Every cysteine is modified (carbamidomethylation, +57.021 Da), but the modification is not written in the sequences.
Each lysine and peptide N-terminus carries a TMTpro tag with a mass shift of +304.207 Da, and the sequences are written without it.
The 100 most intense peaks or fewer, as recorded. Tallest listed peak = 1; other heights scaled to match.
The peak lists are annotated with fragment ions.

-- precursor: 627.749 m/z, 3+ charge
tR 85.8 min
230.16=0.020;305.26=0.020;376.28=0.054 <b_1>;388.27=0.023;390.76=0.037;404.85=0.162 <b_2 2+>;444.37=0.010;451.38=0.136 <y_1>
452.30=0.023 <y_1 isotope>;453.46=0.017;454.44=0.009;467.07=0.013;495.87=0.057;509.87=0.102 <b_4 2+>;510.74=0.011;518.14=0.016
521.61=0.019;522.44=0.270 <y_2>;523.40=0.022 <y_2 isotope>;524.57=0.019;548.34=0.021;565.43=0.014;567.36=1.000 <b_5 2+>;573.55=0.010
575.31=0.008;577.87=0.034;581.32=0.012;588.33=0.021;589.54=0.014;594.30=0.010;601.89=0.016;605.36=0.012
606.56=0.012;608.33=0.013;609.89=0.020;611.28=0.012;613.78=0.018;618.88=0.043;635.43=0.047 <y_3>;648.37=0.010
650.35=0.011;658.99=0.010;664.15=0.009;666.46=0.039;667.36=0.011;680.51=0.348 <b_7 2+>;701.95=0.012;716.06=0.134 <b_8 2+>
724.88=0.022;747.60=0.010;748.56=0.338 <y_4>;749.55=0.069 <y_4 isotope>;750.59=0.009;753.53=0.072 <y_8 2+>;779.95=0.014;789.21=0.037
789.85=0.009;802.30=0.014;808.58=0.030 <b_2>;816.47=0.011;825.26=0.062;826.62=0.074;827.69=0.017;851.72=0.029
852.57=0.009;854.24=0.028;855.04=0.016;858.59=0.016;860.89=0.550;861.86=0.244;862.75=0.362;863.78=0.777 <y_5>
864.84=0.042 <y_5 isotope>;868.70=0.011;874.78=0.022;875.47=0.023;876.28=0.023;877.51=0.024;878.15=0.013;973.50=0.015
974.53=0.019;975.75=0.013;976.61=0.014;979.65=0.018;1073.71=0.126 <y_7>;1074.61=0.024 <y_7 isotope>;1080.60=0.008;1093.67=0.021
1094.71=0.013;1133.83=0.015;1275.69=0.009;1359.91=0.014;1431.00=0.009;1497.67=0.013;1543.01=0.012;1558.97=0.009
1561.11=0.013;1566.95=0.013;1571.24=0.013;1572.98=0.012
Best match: AKPIDLLAK, 0.99
Modifications: only the fixed ones | Elemental formula: C69[13C]21H156N14[15N]6O21 | Calculated monoisotopic mass: 1880.2281 Da | Matched intensity: 60% | Backbone bonds with an ion: 7 of 8 | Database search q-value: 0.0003 | Organism: Homo sapiens | Observed mass: 1880.225 Da | Order not fixed by the main ion series: P3-I4

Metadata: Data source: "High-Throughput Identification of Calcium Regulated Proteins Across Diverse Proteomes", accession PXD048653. The sample material stems from Homo sapiens. HEK293T lysate mixed with EGTA, CaCl2, MgCl2 or both, heated 42-62 °C, soluble fraction collected; reduced, alkylated, SP3 cleanup, LysC/trypsin digestion, TMTpro labelling, fractionation; Orbitrap Eclipse LC-MS/MS. Conditions of this sample: strain: HEK293T; material: cell lysate, soluble fraction after heating; treatment: thermal gradient 42-62 °C (PISA); fraction: 3. Cleaved with trypsin. Measured on Orbitrap Eclipse (CID). Fragment m/z values are accurate only to about 0.5.